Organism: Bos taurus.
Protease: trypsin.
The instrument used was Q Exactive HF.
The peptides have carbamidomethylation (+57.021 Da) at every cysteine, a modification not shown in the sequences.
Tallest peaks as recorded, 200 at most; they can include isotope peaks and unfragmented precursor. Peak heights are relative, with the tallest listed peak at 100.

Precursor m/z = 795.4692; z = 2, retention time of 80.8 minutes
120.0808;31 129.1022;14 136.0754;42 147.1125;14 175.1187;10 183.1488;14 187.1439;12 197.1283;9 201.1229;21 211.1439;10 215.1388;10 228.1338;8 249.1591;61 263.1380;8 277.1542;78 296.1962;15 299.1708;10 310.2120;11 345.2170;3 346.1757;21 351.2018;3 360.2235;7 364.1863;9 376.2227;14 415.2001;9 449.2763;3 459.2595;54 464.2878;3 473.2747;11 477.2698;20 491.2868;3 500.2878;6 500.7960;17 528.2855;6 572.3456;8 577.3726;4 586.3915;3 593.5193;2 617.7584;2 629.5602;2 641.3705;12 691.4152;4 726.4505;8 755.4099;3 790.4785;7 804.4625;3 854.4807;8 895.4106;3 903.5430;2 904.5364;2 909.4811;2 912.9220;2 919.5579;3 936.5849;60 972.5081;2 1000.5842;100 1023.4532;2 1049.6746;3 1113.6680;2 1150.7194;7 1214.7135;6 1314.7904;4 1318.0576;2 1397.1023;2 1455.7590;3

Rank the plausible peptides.
LYVTIPLGM(+15.99)ILNVK
Match confidence: 99%

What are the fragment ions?
129.1022: y1-H2O, 136.0754: immonium Y, 147.1125: y1, 183.1488: int. IP-CO, 187.1439: int. TI-CO, 197.1283: int. TI-H2O, 201.1229: int. VT, 211.1439: int. IP, 215.1388: int. TI, 228.1338: int. LN, 249.1591: a2, 263.1380: int. YV, 277.1542: b2, 346.1757: int. YVT-H2O, 360.2235: y3, 364.1863: int. YVT, 376.2227: b3, 415.2001: int. PLGM(+15.99), 449.2763: a4, 459.2595: b4-H2O, 477.2698: b4, 500.7960: y9++, 528.2855: int. PLGM(+15.99)I, 572.3456: b5-H2O, 586.3915: y5, 641.3705: int. PLGM(+15.99)IL, 726.4505: y7-CH4SO, 936.5849: y9-CH4SO, 1000.5842: y9, 1049.6746: y10-CH4SO, 1113.6680: y10, 1150.7194: y11-CH4SO, 1214.7135: y11

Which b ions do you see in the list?
b2, b3 and b4.

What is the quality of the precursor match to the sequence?
Error -1.5 ppm vs. calculated m/z 795.4704.